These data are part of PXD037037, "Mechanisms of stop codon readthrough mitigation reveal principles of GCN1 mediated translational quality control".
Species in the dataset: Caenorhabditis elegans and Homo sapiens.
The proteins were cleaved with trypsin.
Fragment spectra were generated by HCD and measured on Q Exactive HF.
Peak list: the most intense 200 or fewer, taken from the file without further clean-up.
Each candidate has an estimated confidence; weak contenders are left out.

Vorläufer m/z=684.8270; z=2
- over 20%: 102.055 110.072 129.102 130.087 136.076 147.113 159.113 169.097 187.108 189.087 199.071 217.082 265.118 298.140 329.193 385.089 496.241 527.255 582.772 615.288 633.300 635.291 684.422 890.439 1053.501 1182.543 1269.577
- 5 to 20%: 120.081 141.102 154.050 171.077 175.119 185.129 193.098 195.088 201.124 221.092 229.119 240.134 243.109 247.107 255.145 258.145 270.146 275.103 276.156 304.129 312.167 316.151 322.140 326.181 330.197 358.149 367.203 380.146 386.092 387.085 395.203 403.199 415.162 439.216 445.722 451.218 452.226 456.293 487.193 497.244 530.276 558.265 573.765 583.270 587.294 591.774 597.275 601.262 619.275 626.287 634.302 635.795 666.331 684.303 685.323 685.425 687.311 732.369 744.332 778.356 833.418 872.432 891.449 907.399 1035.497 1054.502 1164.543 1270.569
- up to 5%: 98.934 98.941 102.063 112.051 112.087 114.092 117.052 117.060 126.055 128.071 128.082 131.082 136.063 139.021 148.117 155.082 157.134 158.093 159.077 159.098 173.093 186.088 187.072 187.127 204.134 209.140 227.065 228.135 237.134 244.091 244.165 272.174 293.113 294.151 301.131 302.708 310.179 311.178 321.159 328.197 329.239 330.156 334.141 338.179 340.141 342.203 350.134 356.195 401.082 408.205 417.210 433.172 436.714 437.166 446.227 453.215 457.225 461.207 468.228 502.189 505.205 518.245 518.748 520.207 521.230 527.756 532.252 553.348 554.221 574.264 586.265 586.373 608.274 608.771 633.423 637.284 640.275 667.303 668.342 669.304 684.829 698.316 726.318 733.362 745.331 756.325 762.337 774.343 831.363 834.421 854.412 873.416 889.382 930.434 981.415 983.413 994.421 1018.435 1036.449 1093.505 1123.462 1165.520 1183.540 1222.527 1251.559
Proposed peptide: VSEYGTVHGYEK (confidence 99%)
Modified residues: none | Molecular formula: C61H89N15O21 | Calculated monoisotopic mass: 1367.6357 Da | Error: +2.7 ppm | Source protein: Cathepsin Z-1 (cpz-1, G5EGP8) | Neutral mass: 1367.639 Da
Peaks accounted for:
  147.113 y1
  276.156 y2
  439.216 y3
  496.241 y4
  633.300 y5
  732.369 y6
  833.418 y7
  417.210 y7^2
  890.439 y8
  445.722 y8^2
  1053.501 y9
  527.255 y9^2
  1182.543 y10
  591.774 y10^2
  1269.577 y11
  635.291 y11^2
  187.108 b2
  316.151 b3
  637.284 b6
  873.416 b8
  930.434 b9
  1093.505 b10
  129.102 y1-H2O
  130.087 y1-NH3
  258.145 y2-H2O
  615.288 y5-H2O
  408.205 y7-H2O^2
  872.432 y8-H2O
  436.714 y8-H2O^2
  1035.497 y9-H2O
  518.245 y9-H2O^2
  1164.543 y10-H2O
  1165.520 y10-NH3
  582.772 y10-H2O^2
  1251.559 y11-H2O
  626.287 y11-H2O^2
  169.097 b2-H2O
  298.140 b3-H2O
  461.207 b4-H2O
  619.275 b6-H2O
  159.113 a2
  684.829 precursor^2
  131.082 internal GT-CO
  159.077 internal GT
  189.087 internal SE-CO
  193.098 internal YG-CO
  195.088 internal HG
  199.071 internal SE-H2O
  201.124 internal TV
  209.140 internal VH-CO
  217.082 internal SE
  221.092 internal YG
  237.134 internal VH
  265.118 internal EY-CO
  275.103 internal EY-H2O
  293.113 internal EY
  304.129 internal YGT-H2O
  322.140 internal YGT
  350.134 internal EYG
  358.149 internal HGY
  380.146 internal SEY
  395.203 internal GTVH
  437.166 internal SEYG
  487.193 internal HGYE
  102.055 immonium E
  110.072 immonium H
  136.076 immonium Y
  148.117 y1 isotope
  446.227 y8^2 isotope
  497.244 y4 isotope
  518.748 y9-H2O^2 isotope
  527.756 y9^2 isotope
  583.270 y10-H2O^2 isotope
  634.302 y5 isotope
  635.795 y11^2 isotope
  834.421 y7 isotope
  891.449 y8 isotope
  1054.502 y9 isotope
  1183.540 y10 isotope
  1270.569 y11 isotope